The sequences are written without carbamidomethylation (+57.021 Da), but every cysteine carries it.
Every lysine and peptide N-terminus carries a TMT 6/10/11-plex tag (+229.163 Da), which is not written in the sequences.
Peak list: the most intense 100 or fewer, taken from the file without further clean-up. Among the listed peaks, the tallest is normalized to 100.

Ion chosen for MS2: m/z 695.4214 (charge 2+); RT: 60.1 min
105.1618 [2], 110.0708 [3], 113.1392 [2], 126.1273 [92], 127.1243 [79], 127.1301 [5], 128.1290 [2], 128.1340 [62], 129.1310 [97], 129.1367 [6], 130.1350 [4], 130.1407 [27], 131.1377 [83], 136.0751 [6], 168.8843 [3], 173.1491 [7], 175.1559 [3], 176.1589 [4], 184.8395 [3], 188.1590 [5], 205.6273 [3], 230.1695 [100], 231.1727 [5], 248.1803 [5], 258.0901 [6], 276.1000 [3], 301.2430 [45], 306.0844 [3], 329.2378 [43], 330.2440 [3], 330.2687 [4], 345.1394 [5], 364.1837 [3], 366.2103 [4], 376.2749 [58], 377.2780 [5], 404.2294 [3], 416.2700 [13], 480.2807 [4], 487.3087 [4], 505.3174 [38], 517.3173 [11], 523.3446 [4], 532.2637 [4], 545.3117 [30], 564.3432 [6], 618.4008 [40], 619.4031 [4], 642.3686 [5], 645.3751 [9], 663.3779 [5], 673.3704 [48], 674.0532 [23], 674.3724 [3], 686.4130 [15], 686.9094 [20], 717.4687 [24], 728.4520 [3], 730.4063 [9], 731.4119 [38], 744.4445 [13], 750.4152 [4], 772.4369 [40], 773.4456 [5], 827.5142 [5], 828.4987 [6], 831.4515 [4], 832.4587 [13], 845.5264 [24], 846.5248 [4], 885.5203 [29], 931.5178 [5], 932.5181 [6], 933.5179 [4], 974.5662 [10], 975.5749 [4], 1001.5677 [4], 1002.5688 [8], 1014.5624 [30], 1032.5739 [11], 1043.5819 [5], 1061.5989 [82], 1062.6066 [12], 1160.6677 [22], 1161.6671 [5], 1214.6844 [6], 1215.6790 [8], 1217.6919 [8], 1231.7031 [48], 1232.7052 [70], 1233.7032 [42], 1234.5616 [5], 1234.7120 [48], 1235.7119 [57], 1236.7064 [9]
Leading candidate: VSEQVLEK
Confidence: very strong
Close rivals: nothing close
PTMs: only the fixed ones | Molecular formula: C56[13C]8H110N12[15N]2O19 | Monoisotopic mass: 1388.8281 Da | Bonds covered: 7 of 7 | Protein: Acyl-CoA dehydrogenase family member 9 (ACAD9, A0ABI7WV79) | Taxon: Felis catus | Measured neutral mass: 1388.828 Da | Stretches of unproven order: none
Identified fragments:
tag ion	230.1695
reporter	129.1310
reporter	126.1273
reporter	131.1377
y7	1061.5989
reporter	127.1243
reporter	128.1340
y1	376.2749
b4	673.3704
a1	301.2430
b1	329.2378
y3	618.4008
b5	772.4369
y2	505.3174
b7	1014.5624
b3	545.3117
b6	885.5203
reporter	130.1407
y4	717.4687
y5	845.5264
parent-NH3(2+)	686.9094
parent-H2O(2+)	686.4130
b2	416.2700
a5	744.4445
y7+i	1062.6066
a3	517.3173
y6	974.5662
a4	645.3751
reporter	129.1367
y5-NH3	828.4987
b5+i	773.4456
y1+i	377.2780
internal-SEQ	345.1394
y7-H2O	1043.5819
y5-H2O	827.5142
tag ion+i	231.1727
reporter	127.1301
y6+i	975.5749
y2-H2O	487.3087
reporter	130.1350
y3+i	619.4031
y5+i	846.5248
b4+i	674.3724
b1+i	330.2440
reporter	128.1290

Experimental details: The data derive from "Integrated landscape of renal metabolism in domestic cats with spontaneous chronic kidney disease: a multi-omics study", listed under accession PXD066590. The biological material was derived from Felis catus. The sample: material: kidney cortex. Protein digestion was performed with trypsin. Data were collected on Orbitrap Fusion Lumos.